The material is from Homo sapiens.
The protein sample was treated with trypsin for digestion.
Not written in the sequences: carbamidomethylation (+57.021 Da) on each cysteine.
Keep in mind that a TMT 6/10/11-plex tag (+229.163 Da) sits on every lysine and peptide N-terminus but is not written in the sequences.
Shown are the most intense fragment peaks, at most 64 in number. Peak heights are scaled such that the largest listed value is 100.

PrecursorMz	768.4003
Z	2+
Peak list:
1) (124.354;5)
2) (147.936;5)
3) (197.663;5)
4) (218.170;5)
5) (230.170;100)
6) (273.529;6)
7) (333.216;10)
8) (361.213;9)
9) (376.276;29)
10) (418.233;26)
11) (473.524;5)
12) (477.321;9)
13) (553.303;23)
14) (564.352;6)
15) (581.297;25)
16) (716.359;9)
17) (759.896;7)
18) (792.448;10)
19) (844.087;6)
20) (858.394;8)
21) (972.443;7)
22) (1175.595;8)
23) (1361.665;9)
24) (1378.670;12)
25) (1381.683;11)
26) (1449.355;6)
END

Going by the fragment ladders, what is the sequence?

Taking the precursor at m/z 768.4003 with its charge of 2+, we get a neutral mass of 1534.786 Da.

Series: y; read from: C-terminus; start: water plus a proton (19.018):
y1 376.276: +357.258 = K(+229.16)
y2 477.321: +101.045 = T
y3 564.352: +87.031 = S
y5 792.448: +228.096 = a mass that would fit D + L/I, or E + V, or M + P, or N + N
y? 1175.595: +383.147 = a gap, not read here
Subtracting the last y ion from MH+: 360.20 = M with the terminal +229.16

b ladder, starting at 1.007 for a proton, read from the N-terminus:
b1 361.213: +360.206 = M with the terminal +229.16
b2 418.233: +57.020 = G
b3 581.297: +163.064 = Y
b5 858.394: +277.097 = a mass that would fit N + Y
b6 972.443: +114.049 = N
Last b -> MH+ - H2O (whole peptide): 545.34 = a gap, not read here

The complement of y 792.448 lies 163.06 from b 581.297: Y
The complement of y 792.448 lies 114.04 from b 858.394: N

MGYYNNSTK is the matched peptide, and its calculated mass is 1534.786 Da.

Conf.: 0.99
Fragment ions: {"y1": 376.276, "y2": 477.321, "y3": 564.352, "y5": 792.448, "y8": 1175.595, "b1": 361.213, "b2": 418.233, "b3": 581.297, "b5": 858.394, "b6": 972.443, "a1": 333.216, "a3": 553.303, "precursor-NH3++": 759.896, "whole tag": 230.170}